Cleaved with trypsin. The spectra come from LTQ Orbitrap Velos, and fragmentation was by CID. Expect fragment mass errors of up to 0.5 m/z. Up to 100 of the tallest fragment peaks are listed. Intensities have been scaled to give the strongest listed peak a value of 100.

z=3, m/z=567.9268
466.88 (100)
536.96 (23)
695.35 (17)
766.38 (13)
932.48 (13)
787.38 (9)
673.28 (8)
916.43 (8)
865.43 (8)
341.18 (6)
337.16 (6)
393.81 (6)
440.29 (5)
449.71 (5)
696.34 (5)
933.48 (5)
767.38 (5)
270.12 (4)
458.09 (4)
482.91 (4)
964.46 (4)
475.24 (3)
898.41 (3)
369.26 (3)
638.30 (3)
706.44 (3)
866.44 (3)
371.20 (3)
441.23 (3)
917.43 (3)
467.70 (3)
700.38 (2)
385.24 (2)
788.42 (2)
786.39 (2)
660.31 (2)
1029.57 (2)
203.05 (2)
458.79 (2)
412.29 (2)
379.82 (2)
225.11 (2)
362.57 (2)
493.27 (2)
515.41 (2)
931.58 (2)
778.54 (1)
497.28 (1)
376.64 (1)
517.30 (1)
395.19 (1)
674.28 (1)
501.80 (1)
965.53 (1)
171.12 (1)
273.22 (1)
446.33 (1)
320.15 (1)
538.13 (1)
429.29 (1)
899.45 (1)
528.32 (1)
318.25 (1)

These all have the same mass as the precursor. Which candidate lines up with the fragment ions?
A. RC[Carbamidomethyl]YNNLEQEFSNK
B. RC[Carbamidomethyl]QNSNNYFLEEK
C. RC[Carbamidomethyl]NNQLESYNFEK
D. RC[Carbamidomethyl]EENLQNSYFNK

Choose C, RC[Carbamidomethyl]NNQLESYNFEK. Matching b and y ions: 5 for A, 3 for B, 15 for C and 2 for D.

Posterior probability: 0.99
Labelled peaks: 337.16 [b5^2], 393.81 [b6^2], 536.96 [y4], 538.13 [y4 M+1], 673.28 [b5], 674.28 [b5 M+1], 700.38 [y5], 786.39 [b6], 787.38 [y6], 788.42 [y6 M+1], 916.43 [y7], 917.43 [y7 M+1]